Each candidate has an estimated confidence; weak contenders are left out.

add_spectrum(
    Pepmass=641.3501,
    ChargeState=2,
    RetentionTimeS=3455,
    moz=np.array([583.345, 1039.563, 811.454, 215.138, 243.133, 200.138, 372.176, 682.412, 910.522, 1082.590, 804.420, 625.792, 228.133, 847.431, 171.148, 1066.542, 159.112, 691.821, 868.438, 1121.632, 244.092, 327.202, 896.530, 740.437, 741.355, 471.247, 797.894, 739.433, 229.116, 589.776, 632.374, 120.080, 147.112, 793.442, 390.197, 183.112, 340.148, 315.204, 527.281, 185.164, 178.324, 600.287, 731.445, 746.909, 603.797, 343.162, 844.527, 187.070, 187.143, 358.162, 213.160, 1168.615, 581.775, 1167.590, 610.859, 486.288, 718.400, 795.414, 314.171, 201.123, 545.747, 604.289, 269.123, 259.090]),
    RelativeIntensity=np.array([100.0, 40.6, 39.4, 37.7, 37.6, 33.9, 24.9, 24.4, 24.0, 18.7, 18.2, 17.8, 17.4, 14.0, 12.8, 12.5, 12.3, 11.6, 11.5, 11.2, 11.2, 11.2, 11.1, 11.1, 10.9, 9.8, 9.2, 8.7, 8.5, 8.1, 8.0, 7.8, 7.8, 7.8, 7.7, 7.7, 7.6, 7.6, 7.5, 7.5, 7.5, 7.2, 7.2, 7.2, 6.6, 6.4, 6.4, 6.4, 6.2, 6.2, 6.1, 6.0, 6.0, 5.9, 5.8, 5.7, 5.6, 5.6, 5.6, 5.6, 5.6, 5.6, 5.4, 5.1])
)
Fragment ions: {"147.11": "y(1)", "201.12": "internal-EV-CO", "215.14": "a(2)", "229.12": "internal-EV", "243.13": "b(2)", "259.09": "internal-EE", "340.15": "internal-EEV-H2O", "358.16": "internal-EEV", "372.18": "b(3)", "471.25": "b(4)", "486.29": "y(4)", "583.35": "y(5)", "600.29": "b(5)", "682.41": "y(6)", "793.44": "y(7)-H2O", "811.45": "y(7)", "910.52": "y(8)", "1039.56": "y(9)", "1168.62": "y(10)"}
Best candidate: LEEVEVPPLEK
Match confidence: near certain, 99%
Could also be: none found
Theoretical neutral mass: 1280.6864 Da
Error: -0.6 ppm
Bond coverage: 8 of 10
Order taken from the database: P8-E10

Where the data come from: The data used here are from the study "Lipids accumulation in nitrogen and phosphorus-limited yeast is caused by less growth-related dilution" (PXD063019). The study's record names Yarrowia lipolytica and Rhodotorula toruloides. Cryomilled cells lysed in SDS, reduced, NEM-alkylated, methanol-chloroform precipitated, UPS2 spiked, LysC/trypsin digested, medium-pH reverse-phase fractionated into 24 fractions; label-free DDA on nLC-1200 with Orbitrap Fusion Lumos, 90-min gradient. Experimental condition: strain: IFO0880; material: cells; method: label-free data-dependent acquisition, Orbitrap Fusion Lumos. Digestion enzyme: trypsin. Fragmentation = HCD.